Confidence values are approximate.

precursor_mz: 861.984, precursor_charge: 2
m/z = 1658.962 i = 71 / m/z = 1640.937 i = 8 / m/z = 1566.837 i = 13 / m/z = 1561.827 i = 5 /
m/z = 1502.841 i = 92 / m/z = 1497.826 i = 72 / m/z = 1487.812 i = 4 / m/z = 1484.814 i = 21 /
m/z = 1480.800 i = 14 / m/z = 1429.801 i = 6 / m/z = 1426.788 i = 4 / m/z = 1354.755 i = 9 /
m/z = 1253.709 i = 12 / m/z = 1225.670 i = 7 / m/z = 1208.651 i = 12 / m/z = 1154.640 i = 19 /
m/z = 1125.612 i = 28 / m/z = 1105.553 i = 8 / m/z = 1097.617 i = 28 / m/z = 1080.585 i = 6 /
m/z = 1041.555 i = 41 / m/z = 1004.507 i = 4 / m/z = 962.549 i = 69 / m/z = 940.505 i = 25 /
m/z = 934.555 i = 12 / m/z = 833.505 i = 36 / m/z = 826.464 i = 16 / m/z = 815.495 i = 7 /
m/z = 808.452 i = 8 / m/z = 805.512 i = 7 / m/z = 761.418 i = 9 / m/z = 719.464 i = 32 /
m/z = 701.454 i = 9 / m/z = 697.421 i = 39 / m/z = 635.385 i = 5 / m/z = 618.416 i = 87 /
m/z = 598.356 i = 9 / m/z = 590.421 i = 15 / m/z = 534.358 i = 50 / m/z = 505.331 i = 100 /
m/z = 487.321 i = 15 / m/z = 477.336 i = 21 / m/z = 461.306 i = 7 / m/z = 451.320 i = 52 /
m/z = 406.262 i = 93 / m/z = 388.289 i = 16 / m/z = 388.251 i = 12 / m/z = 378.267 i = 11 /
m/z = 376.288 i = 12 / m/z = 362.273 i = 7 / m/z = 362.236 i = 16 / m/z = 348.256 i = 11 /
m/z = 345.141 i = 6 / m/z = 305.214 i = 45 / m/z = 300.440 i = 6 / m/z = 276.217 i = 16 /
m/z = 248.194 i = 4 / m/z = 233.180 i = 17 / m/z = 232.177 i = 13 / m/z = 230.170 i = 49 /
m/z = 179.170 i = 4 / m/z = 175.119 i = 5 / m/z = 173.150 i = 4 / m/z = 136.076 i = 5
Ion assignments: y1 451.320, y2 598.356, y3 761.418, y5 1004.507, y6 1105.553, b1 406.262, b2 505.331, b3 618.416, b4 719.464, b5 833.505, b6 962.549, b7 1125.612, y2-CH4SO 534.358, y3-CH4SO 697.421, y4-CH4SO 826.464, y5-CH4SO 940.505, y6-CH4SO 1041.555, y7-CH4SO 1154.640, y8-CH4SO 1253.709, b2-H2O 487.321, b4-H2O 701.454, b5-H2O 815.495, b8-CH4SO 1208.651, a1 378.267, a2 477.336, a3 590.421, a5 805.512, a6 934.555, a7 1097.617, internal TNE 345.141, immonium Y 136.076, whole tag 305.214
Candidates, best first: {"[+304.2071]-TVITNEYM[+15.9949]K[+304.2071]": "99%"}
Modifications: a TMTpro tag on the N-terminus, oxidation on M8 and a TMTpro tag on K9
Elemental formula: C64[13C]14H129N13[15N]4O23S
Intensity explained: 63%
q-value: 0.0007
Taxon: Homo sapiens

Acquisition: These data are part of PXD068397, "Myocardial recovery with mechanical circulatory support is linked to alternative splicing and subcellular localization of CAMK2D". organism=Homo sapiens. Protease used: trypsin. Run on Q Exactive HF-X. Charge deconvolution was applied to those fragments whose charge was readable.